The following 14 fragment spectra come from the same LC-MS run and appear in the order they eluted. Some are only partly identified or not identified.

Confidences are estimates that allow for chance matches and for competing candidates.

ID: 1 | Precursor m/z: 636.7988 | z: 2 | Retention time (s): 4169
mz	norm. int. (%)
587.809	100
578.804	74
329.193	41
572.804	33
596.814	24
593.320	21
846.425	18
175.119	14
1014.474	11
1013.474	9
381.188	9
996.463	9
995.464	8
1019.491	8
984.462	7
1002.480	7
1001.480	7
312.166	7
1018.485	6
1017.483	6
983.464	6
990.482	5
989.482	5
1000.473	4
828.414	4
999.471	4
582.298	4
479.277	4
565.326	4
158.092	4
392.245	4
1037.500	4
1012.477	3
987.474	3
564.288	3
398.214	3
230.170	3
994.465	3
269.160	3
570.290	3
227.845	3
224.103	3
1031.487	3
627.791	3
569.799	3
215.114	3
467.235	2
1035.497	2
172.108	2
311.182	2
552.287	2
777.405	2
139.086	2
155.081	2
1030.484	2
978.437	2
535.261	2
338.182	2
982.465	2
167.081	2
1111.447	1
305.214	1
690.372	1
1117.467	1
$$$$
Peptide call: [+304.2071]-SSNPSS[+79.9663]PGR (very high)
Identified fragments:
internal PG: 155.081
y1-NH3: 158.092
y1: 175.119
y2-NH3: 215.114
cleaved tag: 305.214
y3-H2O: 311.182
y3-NH3: 312.166
y3: 329.193
b1: 392.245
y4-H3PO4: 398.214
b2: 479.277
a3: 565.326
y6-H3PO4: 582.298
p-H3PO4++: 587.809
b3: 593.320
p-H2O++: 627.791
b4: 690.372
b5: 777.405
b6-H3PO4: 846.425

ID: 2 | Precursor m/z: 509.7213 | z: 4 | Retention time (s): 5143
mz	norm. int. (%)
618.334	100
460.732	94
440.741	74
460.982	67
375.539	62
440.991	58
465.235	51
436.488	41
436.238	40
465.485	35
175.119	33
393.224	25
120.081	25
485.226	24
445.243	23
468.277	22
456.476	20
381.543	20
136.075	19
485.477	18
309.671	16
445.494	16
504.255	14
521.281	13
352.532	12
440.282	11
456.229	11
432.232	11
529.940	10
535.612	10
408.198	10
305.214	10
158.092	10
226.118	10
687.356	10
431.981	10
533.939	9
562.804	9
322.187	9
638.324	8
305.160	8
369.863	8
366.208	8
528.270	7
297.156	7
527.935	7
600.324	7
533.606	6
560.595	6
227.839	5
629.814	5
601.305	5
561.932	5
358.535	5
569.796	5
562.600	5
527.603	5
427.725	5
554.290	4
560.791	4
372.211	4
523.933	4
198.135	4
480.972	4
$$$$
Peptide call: [+304.2071]-YHS[+79.9663]RS[+79.9663]RS[+79.9663]PQAFR (high)
Identified fragments:
imm F: 120.081
imm Y: 136.075
y1-NH3: 158.092
y1: 175.119
internal PQA: 297.156
y2-NH3: 305.160
cleaved tag: 305.214
y5++: 309.671
y2: 322.187
y3: 393.224
a1: 440.282
b1: 468.277
p-H3PO4++++: 485.226
p-H3PO4++++ isotope: 485.477
y4-NH3: 504.255
y4: 521.281
y5-NH3: 601.305
y5: 618.334
y6-H3PO4: 687.356

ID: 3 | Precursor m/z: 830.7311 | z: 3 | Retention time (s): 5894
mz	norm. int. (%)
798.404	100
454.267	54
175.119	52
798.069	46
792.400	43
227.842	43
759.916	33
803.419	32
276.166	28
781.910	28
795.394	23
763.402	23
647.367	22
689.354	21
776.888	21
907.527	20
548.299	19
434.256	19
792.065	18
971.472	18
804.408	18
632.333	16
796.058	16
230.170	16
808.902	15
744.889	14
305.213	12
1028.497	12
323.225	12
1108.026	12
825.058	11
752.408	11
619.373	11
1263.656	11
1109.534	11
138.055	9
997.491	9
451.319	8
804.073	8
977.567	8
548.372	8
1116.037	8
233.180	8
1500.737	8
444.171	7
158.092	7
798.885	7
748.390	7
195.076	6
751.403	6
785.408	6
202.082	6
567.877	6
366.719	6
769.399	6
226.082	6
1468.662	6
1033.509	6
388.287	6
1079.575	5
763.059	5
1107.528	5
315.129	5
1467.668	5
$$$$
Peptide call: [+304.2071]-ENVSSPDNPS[+79.9663]GN[+0.9840]GK[+304.2071]QDR (low)
Identified fragments:
y1-NH3: 158.092
y1: 175.119
cleaved tag: 305.213
b1: 434.256
y5++: 454.267
b2: 548.299
a3: 619.373
b3: 647.367
p-H3PO4+++: 798.069
p-H3PO4+++ isotope: 798.404
b5-H2O: 803.419
b5-NH3: 804.408
p-NH3+++: 825.058
y5: 907.527
b7: 1033.509
y7: 1079.575

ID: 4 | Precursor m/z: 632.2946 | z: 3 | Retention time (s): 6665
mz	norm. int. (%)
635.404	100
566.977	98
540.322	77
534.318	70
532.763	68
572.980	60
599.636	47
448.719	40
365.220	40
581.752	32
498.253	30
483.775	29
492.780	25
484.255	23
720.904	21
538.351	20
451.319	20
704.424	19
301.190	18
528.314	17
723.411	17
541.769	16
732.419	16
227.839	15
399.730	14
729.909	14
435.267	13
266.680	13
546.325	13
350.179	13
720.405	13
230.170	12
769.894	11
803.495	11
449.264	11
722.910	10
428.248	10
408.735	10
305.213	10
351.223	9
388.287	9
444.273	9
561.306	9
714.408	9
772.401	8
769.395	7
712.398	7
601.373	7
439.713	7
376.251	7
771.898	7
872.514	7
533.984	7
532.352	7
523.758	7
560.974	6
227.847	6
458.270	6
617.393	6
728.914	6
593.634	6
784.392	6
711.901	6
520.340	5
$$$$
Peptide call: [+304.2071]-ARS[+79.9663]QS[+79.9663]VS[+79.9663]PSK[+304.2071] (very high)
Identified fragments:
b2++: 266.680
b3-H3PO4++: 301.190
cleaved tag: 305.213
b3++: 350.179
b4-H3PO4++: 365.220
b1: 376.251
b5-H3PO4++: 448.719
y1: 451.319
b6-H3PO4++: 498.253
y2-H2O: 520.340
b2: 532.352
y2: 538.351
b7-H3PO4++: 581.752
p-H3PO4+++: 599.636
b3-H3PO4: 601.373
y3-H2O: 617.393
y3: 635.404
y4-H3PO4: 704.424
y4-H2O: 784.392
y5-H3PO4: 803.495

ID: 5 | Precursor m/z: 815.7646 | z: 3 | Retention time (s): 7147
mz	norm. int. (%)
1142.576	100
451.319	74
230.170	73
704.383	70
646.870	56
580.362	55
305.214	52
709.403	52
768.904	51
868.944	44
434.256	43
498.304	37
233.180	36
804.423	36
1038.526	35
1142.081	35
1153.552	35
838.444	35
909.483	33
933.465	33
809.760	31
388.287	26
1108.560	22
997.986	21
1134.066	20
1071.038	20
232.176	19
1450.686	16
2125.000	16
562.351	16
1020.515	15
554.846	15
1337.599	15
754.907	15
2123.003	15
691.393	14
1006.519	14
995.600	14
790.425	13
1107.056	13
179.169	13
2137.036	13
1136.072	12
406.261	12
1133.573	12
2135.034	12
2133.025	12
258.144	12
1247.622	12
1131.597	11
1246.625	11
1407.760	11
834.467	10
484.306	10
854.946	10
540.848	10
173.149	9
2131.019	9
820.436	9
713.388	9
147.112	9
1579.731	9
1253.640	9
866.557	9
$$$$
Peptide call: [+304.2071]-EK[+304.2071]EIS[-18.0106]DDEAEEEK[+304.2071] (high); or [+304.2071]-EK[+304.2071]EISD[-18.0106]DEAEEEK[+304.2071] (very low)
Identified fragments (top candidate):
cleaved tag: 305.214
a1: 406.261
b1: 434.256
y1: 451.319
b3++: 498.304
b4++: 554.846
y2-H2O: 562.351
y2: 580.362
b6++: 646.870
y3-H2O: 691.393
b7++: 704.383
y3: 709.403
b8++: 768.904
b9++: 804.423
p-H2O+++: 809.760
y4-H2O: 820.436
y4: 838.444
b2: 866.557
b10++: 868.944
y5: 909.483
b11++: 933.465
b3: 995.600
b12++: 997.986
y12++: 1006.519
y6-H2O: 1020.515
y6: 1038.526
y7: 1153.552
y9: 1337.599
b7: 1407.760
y10: 1450.686
y11: 1579.731

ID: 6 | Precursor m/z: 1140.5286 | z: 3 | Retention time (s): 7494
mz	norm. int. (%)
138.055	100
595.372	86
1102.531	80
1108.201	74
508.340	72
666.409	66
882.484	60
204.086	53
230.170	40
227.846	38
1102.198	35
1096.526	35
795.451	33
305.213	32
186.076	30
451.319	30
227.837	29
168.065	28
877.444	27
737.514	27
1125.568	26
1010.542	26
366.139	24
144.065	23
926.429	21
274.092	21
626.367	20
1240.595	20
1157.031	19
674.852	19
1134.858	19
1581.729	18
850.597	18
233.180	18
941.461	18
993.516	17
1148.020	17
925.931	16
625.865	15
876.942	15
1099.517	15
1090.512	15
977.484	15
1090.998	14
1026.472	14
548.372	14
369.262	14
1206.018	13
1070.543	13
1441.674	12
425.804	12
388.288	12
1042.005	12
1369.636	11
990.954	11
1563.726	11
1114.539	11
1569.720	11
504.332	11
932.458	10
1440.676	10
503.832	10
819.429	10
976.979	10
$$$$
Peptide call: [+304.2071]-K[+304.2071]LSS[+79.9663]EDEEEDEAEDDQSEASGK[+304.2071] (moderate); or [+304.2071]-K[+304.2071]LS[+79.9663]SEDEEEDEAEDDQSEASGK[+304.2071] (very low)
Identified fragments (top candidate):
cleaved tag: 305.213
b1++: 369.262
b2++: 425.804
y1: 451.319
b4-H3PO4++: 503.832
b4-H3PO4++ isotope: 504.332
y2: 508.340
y3: 595.372
b6-H3PO4++: 625.865
b6-H3PO4++ isotope: 626.367
y4: 666.409
b6++: 674.852
b1: 737.514
y5: 795.451
b9-H3PO4++: 819.429
b2: 850.597
b10-H3PO4++: 876.942
b10-H3PO4++ isotope: 877.444
y6: 882.484
b10++: 925.931
b10++ isotope: 926.429
b11-H3PO4++: 941.461
b12-H3PO4++: 976.979
b12-H3PO4++ isotope: 977.484
y7-NH3: 993.516
y7: 1010.542
y8: 1125.568
p-NH3+++: 1134.858
y9: 1240.595
y10: 1369.636
y11: 1440.676
y11 isotope: 1441.674
y12: 1569.720

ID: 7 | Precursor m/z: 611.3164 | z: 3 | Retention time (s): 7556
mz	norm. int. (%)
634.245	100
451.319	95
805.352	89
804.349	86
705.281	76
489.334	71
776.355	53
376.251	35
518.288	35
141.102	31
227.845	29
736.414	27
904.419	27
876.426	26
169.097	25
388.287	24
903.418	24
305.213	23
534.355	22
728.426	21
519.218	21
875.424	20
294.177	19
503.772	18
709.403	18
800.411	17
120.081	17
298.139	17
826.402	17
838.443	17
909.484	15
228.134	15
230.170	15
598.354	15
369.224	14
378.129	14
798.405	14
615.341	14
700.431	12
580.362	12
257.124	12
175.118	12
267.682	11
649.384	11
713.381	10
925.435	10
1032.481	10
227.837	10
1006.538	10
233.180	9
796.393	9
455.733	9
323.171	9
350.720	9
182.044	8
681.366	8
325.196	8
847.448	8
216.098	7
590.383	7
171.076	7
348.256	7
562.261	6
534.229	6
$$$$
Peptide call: [+304.2071]-SGS[+79.9663]PLPAEEEK[+304.2071] (high)
Identified fragments:
cleaved tag: 305.213
y1: 451.319
y6++: 503.772
b3-H3PO4: 518.288
y2: 580.362
b4-H3PO4: 615.341
y3: 709.403
b5-H3PO4: 728.426
a5: 798.405
b5: 826.402
y4: 838.443
y5: 909.484
y6: 1006.538

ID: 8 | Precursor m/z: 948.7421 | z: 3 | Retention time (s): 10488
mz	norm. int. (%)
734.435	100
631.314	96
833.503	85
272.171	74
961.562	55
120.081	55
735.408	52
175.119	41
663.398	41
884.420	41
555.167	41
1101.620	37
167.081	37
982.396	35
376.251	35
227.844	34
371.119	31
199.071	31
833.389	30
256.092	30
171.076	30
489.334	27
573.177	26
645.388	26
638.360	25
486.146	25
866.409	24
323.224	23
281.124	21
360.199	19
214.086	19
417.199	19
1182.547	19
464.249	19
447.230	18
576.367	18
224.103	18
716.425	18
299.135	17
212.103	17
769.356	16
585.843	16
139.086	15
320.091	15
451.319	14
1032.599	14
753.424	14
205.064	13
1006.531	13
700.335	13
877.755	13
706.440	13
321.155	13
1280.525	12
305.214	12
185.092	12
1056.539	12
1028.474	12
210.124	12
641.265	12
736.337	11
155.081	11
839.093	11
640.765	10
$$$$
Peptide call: [+304.2071]-ALSSAVQAS[+79.9663]PTS[+79.9663]PGGSPSS[+79.9663]PSSGQR (high); or [+304.2071]-ALSSAVQAS[+79.9663]PT[+79.9663]SPGGSPSS[+79.9663]PSSGQR (very low)
Identified fragments (top candidate):
internal PG: 155.081
internal SP-H2O: 167.081
y1: 175.119
internal SP: 185.092
internal PGG: 212.103
internal PGGS: 299.135
cleaved tag: 305.214
y3: 360.199
b1: 376.251
y4: 447.230
b2: 489.334
b3: 576.367
y6: 631.314
y13++: 640.765
y13++ isotope: 641.265
b4-H2O: 645.388
b4: 663.398
y7-H3PO4: 700.335
a5: 706.440
b5-H2O: 716.425
b5: 734.435
b6: 833.503
y9-H3PO4: 884.420
b7: 961.562
y9: 982.396
y11-H3PO4: 1028.474
b8: 1032.599
b9-H3PO4: 1101.620
y13-H3PO4: 1182.547
y13: 1280.525

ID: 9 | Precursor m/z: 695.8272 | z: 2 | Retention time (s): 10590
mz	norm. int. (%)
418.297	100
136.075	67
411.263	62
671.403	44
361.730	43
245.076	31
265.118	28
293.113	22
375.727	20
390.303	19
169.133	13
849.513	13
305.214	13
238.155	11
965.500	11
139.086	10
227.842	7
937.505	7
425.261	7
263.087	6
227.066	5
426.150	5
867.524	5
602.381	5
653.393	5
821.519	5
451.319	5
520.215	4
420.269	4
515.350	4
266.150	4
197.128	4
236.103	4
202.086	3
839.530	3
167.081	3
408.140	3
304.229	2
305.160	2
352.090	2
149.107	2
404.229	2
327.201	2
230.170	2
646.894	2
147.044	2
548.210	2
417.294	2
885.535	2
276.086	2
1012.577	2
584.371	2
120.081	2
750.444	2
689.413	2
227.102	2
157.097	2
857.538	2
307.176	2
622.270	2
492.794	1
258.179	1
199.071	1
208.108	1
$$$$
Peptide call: [+304.2071]-LPSS[+79.9663]PVYED (very high)
Identified fragments:
imm Y: 136.075
internal PV-CO: 169.133
internal PV: 197.128
y2-H2O: 245.076
y2: 263.087
internal YE-CO: 265.118
internal YE: 293.113
cleaved tag: 305.214
internal PSS[+79.9663]: 352.090
a1: 390.303
y3-H2O: 408.140
b1: 418.297
y3: 426.150
b2: 515.350
internal PSS[+79.9663]PV: 548.210
b3-H2O: 584.371
b3: 602.381
y5: 622.270
b4-H3PO4: 671.403
b6-H3PO4: 867.524
a6: 937.505
b6: 965.500

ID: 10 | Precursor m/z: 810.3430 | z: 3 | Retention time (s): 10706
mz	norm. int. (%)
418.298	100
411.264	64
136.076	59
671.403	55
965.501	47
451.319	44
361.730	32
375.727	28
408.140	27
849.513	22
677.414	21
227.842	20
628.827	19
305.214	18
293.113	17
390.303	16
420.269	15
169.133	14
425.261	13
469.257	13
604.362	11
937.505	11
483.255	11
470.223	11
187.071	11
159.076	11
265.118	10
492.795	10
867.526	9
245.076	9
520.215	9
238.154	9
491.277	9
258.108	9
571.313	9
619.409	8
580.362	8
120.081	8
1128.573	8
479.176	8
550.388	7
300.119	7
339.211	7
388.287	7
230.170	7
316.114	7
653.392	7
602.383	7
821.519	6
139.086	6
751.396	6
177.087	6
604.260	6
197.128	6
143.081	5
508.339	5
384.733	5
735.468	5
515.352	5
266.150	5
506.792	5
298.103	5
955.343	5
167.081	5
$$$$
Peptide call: [+304.2071]-GELM[+15.9949]FDDSSDS[+79.9663]S[+79.9663]PEK[+304.2071] picked at isotope +1 (very low); or [+304.2071]-GELM[+15.9949]FDDS[+79.9663]SDSS[+79.9663]PEK[+304.2071] picked at isotope +1 (very low); or [+304.2071]-GELM[+15.9949]FDDSS[+79.9663]DSS[+79.9663]PEK[+304.2071] picked at isotope +1 (very low)
Identified fragments (top candidate):
imm F: 120.081
cleaved tag: 305.214
y3++: 339.211
y1: 451.319
b2: 491.277
y2: 580.362
b3: 604.362
y3: 677.414
b4: 751.396

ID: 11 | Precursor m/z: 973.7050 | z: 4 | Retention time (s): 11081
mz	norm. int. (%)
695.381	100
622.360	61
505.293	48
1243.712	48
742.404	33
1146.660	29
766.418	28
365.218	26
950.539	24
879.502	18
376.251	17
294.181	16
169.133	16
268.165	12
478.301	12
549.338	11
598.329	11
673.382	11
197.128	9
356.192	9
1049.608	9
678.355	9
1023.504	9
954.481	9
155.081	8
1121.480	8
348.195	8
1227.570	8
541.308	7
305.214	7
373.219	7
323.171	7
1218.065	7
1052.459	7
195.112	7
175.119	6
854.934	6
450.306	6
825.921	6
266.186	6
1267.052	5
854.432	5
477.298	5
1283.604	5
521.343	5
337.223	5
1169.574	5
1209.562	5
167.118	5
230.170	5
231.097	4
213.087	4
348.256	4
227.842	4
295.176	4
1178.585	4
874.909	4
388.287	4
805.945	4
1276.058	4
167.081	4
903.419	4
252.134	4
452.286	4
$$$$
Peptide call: [+304.2071]-AEPAS[+79.9663]PDS[+79.9663]PK[+304.2071]GSS[+79.9663]ETETEPPVALAPGPAPTR (very low); or [+304.2071]-AEPAS[+79.9663]PDS[+79.9663]PK[+304.2071]GS[+79.9663]SETETEPPVALAPGPAPTR (very low); or [+304.2071]-AEPAS[+79.9663]PDS[+79.9663]PK[+304.2071]GSSET[+79.9663]ETEPPVALAPGPAPTR (very low); or [+304.2071]-AEPAS[+79.9663]PDS[+79.9663]PK[+304.2071]GSSETET[+79.9663]EPPVALAPGPAPTR (very low)
Identified fragments (top candidate):
internal PG: 155.081
internal PP-CO: 167.118
internal PV-CO: 169.133
y1: 175.119
internal PP: 195.112
internal PV: 197.128
internal PD: 213.087
internal ET: 231.097
internal PGP: 252.134
internal PVA: 268.165
internal PPV: 294.181
cleaved tag: 305.214
internal APGP: 323.171
y7++: 348.195
a1: 348.256
y3-NH3: 356.192
internal PPVA: 365.218
y3: 373.219
b1: 376.251
internal PVALA: 452.286
a2: 477.298
internal PPVAL: 478.301
b2: 505.293
y5: 541.308
internal PPVALA: 549.338
y6: 598.329
y13++: 622.360
b4: 673.382
y7-NH3: 678.355
y7: 695.381
b5-H3PO4: 742.404
y8: 766.418
b10-H3PO4++: 825.921
b11-H3PO4++: 854.432
b11-H3PO4++ isotope: 854.934
b10++: 874.909
y9: 879.502
b11++: 903.419
y10: 950.539
b7-H3PO4: 954.481
y21-H3PO4++: 1023.504
y11: 1049.608
b7: 1052.459
b8-H3PO4: 1121.480
y12: 1146.660
y13: 1243.712
b18-H3PO4++: 1276.058

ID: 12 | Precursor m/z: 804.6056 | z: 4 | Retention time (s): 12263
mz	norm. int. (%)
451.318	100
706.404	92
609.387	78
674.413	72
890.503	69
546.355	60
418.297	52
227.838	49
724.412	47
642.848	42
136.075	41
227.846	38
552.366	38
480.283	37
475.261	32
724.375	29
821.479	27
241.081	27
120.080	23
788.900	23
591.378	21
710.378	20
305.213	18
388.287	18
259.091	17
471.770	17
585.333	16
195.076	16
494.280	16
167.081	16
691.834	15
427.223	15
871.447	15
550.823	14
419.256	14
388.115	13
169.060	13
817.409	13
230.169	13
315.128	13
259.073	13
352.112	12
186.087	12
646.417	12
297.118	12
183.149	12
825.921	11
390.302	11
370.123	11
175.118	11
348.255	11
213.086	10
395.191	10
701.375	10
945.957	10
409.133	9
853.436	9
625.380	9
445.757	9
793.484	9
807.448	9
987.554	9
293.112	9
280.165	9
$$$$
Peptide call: [+304.2071]-LQQFS[+79.9663]PLS[+79.9663]DYEGQEEEM[+15.9949]N[+0.9840]GTK[+304.2071] (high)
Identified fragments:
imm F: 120.080
imm Y: 136.075
internal GQ: 186.087
internal EE-H2O: 241.081
internal EE: 259.091
internal YE: 293.112
internal EGQ-H2O: 297.118
cleaved tag: 305.213
internal EGQ: 315.128
a1: 390.302
b1: 418.297
y5-H2O++: 427.223
y1: 451.318
b2: 546.355
y2: 552.366
y3-H2O: 591.378
y3: 609.387
a3: 646.417
b3: 674.413
y4-H2O: 706.404
y4: 724.412
a4: 793.484
y5-CH4SO: 807.448
b4: 821.479
y5-H2O: 853.436
y5: 871.447
b5-H3PO4: 890.503
b6-H3PO4: 987.554

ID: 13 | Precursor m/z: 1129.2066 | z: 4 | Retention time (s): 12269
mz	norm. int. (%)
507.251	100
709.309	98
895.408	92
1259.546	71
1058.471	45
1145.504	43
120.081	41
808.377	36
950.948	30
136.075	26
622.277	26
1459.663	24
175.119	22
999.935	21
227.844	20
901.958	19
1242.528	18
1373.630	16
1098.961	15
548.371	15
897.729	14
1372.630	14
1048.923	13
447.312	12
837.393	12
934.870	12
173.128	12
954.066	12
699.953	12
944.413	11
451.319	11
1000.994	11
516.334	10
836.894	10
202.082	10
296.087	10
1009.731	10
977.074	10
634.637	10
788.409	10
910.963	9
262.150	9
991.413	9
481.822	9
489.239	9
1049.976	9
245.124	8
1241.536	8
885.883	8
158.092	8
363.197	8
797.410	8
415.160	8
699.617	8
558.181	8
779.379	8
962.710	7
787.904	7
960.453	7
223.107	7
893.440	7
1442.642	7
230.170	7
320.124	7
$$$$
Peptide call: [+304.2071]-K[+304.2071]RS[+79.9663]S[+79.9663]S[+79.9663]EDDDLDVES[+79.9663]DFDDASINSYSVSDGSTSR (high)
Identified fragments:
imm F: 120.081
imm Y: 136.075
y1-NH3: 158.092
y1: 175.119
internal NS: 202.082
y2-NH3: 245.124
y2: 262.150
y3: 363.197
b2++: 447.312
b3-H3PO4++: 481.822
y5-H2O: 489.239
y5: 507.251
y6: 622.277
b11+++: 699.617
b11+++ isotope: 699.953
y7: 709.309
y8: 808.377
b9-H3PO4++: 885.883
y9: 895.408
b9++: 934.870
b10++: 991.413
b11-H3PO4++: 999.935
b11++: 1048.923
y10: 1058.471
y11: 1145.504
y12-H2O: 1241.536
y12-NH3: 1242.528
y12: 1259.546
y13: 1372.630
y13 isotope: 1373.630
y14-NH3: 1442.642
y14: 1459.663

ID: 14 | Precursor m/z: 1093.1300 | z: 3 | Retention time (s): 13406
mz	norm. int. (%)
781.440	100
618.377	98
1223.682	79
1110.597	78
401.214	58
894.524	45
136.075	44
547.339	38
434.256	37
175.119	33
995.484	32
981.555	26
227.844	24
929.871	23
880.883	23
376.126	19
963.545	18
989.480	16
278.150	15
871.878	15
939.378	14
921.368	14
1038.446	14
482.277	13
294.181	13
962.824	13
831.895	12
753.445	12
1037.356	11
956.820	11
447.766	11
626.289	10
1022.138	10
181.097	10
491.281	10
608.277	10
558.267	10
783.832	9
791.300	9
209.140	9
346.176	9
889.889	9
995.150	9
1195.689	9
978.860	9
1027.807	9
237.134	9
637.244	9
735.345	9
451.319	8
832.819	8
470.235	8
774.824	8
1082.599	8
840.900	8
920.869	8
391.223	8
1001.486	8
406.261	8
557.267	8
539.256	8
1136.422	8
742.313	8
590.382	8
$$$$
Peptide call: [+304.2071]-ELAYLSELPPT[+79.9663]PLHVS[+79.9663]EDS[+79.9663]SS[+79.9663]PER (moderate); or [+304.2071]-ELAYLSELPPT[+79.9663]PLHVS[+79.9663]EDSS[+79.9663]S[+79.9663]PER (very low); or [+304.2071]-ELAYLSELPPTPLHVS[+79.9663]EDS[+79.9663]S[+79.9663]S[+79.9663]PER (very low); or [+304.2071]-ELAYLSELPPT[+79.9663]PLHVSEDS[+79.9663]S[+79.9663]S[+79.9663]PER (very low)
Identified fragments (top candidate):
imm Y: 136.075
y1: 175.119
internal HV-CO: 209.140
internal HV: 237.134
internal PPT[+79.9663]: 376.126
y3: 401.214
a1: 406.261
b1: 434.256
y4-H3PO4: 470.235
b2: 547.339
y5-H3PO4: 557.267
a3: 590.382
b3: 618.377
a4: 753.445
b4: 781.440
y13-H3PO4++: 791.300
b5: 894.524
b6-H2O: 963.545
y16-H3PO4++: 978.860
b6: 981.555
a7: 1082.599
b7: 1110.597
a8: 1195.689
b8: 1223.682

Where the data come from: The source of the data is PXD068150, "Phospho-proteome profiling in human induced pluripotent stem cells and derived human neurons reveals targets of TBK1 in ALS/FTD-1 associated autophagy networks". The sample was obtained from Homo sapiens. Proteolysis: trypsin. For these spectra the fragmentation method was HCD.